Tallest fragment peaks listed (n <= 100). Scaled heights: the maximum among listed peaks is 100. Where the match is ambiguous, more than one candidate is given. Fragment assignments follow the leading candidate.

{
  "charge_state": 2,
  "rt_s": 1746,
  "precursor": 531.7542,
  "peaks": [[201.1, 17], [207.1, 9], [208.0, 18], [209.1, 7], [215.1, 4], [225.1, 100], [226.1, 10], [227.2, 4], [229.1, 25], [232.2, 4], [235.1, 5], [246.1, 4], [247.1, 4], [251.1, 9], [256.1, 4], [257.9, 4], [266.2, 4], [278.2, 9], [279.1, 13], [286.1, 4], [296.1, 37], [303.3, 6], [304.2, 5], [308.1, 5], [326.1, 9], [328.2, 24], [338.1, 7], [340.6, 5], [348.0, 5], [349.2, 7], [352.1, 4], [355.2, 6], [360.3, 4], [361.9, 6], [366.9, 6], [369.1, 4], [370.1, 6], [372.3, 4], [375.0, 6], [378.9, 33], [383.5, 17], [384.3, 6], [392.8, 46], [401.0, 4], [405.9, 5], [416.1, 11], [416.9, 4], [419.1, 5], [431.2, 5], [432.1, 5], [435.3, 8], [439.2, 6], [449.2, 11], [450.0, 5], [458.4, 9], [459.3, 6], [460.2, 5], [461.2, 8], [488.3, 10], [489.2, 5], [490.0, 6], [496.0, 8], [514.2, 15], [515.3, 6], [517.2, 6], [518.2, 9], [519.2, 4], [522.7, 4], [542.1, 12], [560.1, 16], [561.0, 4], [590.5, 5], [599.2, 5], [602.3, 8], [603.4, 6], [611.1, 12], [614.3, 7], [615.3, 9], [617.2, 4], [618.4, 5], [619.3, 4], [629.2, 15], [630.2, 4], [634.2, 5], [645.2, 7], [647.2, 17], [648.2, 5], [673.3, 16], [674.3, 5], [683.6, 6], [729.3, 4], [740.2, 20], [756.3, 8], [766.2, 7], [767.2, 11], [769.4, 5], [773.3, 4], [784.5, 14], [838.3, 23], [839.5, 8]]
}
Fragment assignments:
y2 +LF: 279.1
y3 +H: 416.1
y6 +YTS: 767.2
y7 +A: 838.3
y8++ +H: 488.3
b2 +SH: 225.1
b3 +A: 296.1
b5 +YT: 560.1
b6 +S: 647.2
b7++ +H: 392.8
b2-H2O: 207.1
b5-H2O: 542.1
b6-H2O: 629.2
a7: 756.3
y3 iso1: 416.9
b5 iso1: 561.0
b6-H2O iso1: 630.2
b6 iso1: 648.2
y7 iso1: 839.5
Likeliest peptide: SHAYTSHLF [99%]
PTMs: none
Bond coverage: 6 of 8
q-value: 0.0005
Measured neutral mass: 1061.494 Da
Specificity: one end was not made by the enzyme
Order not shown by the fragments: Y4-T5, L8-F9

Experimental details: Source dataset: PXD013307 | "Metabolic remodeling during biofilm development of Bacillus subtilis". Sample: Bacillus subtilis subsp. subtilis NCIB 3610 = ATCC 6051 = DSM 10. Sample details: strain: NCIB 3610; material: pellicle biofilm cells; time: 32 h. For digestion, trypsin was used. The data were collected using HCD fragmentation. Low-resolution MS/MS; allow 0.5 m/z on fragment masses.